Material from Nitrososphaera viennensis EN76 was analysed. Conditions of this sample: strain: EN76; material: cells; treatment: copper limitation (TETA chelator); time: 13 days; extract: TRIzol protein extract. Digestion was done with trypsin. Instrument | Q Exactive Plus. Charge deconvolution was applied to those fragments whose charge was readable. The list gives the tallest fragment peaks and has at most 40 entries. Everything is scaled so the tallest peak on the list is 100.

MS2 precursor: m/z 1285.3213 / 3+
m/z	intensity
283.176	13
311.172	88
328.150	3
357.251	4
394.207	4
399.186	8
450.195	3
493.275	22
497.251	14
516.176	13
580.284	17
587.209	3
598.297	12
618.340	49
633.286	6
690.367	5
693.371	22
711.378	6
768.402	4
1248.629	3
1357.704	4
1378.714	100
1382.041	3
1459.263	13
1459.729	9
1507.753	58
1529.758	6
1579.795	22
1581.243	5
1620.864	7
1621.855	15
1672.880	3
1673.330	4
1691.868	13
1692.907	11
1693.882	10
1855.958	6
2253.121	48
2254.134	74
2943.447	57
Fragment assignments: 618.340 (y6), 1378.714 (y13), 1507.753 (y14), 1691.868 (y16), 2253.121 (y21), 2943.447 (y28), 394.207 (b4-H2O), 493.275 (b5-H2O), 311.172 (int PNV), 328.150 (int PTE), 399.186 (int PTEA), 497.251 (int PNVW), 598.297 (int PNVWT), 633.286 (int PTEAYA), 711.378 (int PNVWTI), 2254.134 (y21 isotope)
Best match: SIPNVWTIGSSFALQPTEAYAIEPFATTKDGMGVVR
Certainty: weak
Observed mass: 3852.942 Da